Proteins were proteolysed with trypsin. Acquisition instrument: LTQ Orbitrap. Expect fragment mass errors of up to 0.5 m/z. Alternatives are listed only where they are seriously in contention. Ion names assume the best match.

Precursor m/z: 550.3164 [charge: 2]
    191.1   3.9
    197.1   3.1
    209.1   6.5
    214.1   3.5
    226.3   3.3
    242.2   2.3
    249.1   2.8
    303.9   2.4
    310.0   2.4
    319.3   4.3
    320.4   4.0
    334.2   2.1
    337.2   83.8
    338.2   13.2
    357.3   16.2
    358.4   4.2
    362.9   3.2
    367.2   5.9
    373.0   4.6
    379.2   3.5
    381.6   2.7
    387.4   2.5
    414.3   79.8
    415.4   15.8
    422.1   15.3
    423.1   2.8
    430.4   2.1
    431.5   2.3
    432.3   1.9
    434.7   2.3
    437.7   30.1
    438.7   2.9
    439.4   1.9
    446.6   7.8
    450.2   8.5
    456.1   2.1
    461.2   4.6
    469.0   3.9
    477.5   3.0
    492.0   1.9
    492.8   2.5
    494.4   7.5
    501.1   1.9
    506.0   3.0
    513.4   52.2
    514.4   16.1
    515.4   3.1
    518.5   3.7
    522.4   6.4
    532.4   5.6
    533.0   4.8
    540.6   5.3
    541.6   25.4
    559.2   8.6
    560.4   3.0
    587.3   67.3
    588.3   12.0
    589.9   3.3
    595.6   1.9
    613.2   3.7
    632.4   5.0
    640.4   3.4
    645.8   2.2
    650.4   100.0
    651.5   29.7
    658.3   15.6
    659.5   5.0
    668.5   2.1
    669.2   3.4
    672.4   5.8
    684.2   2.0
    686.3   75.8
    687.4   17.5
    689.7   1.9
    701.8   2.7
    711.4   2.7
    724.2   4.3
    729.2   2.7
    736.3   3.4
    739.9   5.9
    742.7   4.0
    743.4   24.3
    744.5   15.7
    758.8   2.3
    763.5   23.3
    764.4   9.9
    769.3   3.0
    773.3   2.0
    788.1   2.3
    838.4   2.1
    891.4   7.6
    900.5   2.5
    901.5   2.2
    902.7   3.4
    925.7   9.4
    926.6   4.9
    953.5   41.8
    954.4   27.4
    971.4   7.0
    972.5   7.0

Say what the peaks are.
b2-18 191.1; b2 209.1; y2-18 242.2; b3 337.2; y3 357.3; y3 isotope 358.4; y4 414.3; y4 isotope 415.4; b4 450.2; y5 513.4; y5 isotope 514.4; precursor-18^2 541.6; b5 587.3; b5 isotope 588.3; y6 650.4; y6 isotope 651.5; b6 686.3; b6 isotope 687.4; b7 743.4; y7 763.5; y7 isotope 764.4; b9 953.5; b9 isotope 954.4

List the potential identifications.
[-17.0265]-QPQIHVGPLK, probability 0.99